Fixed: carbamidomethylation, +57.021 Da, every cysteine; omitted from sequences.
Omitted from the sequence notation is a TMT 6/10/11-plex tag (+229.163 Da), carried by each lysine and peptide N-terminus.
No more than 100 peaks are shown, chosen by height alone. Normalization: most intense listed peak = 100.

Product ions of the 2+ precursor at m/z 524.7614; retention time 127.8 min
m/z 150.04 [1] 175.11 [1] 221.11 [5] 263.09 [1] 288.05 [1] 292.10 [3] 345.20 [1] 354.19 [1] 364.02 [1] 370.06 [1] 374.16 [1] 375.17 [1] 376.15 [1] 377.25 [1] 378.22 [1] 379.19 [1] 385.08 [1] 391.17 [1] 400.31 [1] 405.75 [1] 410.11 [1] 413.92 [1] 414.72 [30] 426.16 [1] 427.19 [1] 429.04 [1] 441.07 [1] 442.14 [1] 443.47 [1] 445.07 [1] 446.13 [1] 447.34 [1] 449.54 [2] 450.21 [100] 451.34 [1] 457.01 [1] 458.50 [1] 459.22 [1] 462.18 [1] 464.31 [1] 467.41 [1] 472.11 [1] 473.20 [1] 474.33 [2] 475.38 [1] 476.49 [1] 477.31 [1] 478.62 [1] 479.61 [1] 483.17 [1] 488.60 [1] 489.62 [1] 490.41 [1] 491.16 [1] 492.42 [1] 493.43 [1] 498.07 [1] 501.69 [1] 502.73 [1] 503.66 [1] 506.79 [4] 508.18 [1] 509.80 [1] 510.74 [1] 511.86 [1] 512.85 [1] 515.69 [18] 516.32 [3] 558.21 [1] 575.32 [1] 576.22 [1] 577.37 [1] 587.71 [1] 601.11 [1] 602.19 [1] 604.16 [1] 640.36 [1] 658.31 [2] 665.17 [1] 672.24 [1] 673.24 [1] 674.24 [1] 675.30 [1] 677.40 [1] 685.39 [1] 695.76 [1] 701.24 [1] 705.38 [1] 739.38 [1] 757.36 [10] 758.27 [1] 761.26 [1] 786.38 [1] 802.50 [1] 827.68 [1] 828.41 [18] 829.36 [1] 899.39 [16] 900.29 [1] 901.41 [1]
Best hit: DEPSVAAM
Assignment confidence: 99%
PTMs: only the fixed ones
Error: -2.6 ppm
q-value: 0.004
Source protein: ATP-citrate synthase (Acly, P16638)
Protein positions: 521-528
Species: Rattus norvegicus
Observed mass: 1047.508 Da
Specificity: one end was not made by the enzyme
Assigned peaks:
mz,ion
221.11,y2+
292.10,y3+
757.36,b5+
828.41,b6+
899.39,b7+
515.69,p-H2O++
758.27,b5+ 13C
829.36,b6+ 13C
900.29,b7+ 13C

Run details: Source species: Rattus norvegicus. Experimental condition: strain: Han Wistar (RjHan:WI); time: 12 weeks on diet; diet: CDAA and CSAA animals mixed in one TMT plex. The peptides result from digestion with trypsin. These are CID spectra acquired on Orbitrap Fusion Lumos. Expect fragment mass errors of up to 0.5 m/z.